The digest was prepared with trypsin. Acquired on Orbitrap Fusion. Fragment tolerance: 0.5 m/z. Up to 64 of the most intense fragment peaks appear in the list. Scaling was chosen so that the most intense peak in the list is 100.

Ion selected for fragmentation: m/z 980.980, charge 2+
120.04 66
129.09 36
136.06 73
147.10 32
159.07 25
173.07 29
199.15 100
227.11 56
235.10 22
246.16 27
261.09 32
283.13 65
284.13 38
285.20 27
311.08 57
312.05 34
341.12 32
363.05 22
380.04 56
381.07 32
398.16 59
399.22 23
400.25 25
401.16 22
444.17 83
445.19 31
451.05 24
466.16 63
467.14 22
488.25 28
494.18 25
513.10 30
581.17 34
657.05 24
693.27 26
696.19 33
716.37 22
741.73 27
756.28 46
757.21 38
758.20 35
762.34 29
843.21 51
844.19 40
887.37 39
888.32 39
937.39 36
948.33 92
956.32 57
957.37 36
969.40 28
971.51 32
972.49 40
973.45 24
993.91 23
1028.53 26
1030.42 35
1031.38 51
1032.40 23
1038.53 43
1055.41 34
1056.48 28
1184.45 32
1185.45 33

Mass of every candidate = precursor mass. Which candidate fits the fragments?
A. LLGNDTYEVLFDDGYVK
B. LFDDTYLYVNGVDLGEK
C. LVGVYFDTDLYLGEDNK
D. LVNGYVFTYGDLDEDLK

Pick A, LLGNDTYEVLFDDGYVK.

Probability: 0.99
Matched peaks:
147.10 y(1) +K
246.16 y(2) +V
466.16 y(4) +GY
581.17 y(5) +D
696.19 y(6) +D
843.21 y(7) +F
956.32 y(8) +L
1055.41 y(9) +V
1184.45 y(10) +E
227.11 b(2) +LL
398.16 b(4) +GN
513.10 b(5) +D
129.09 y(1)-H2O
888.32 b(8)-H2O
199.15 a(2)
120.04 immonium F
136.06 immonium Y
467.14 y(4) M+1
957.37 y(8) M+1
1056.48 y(9) M+1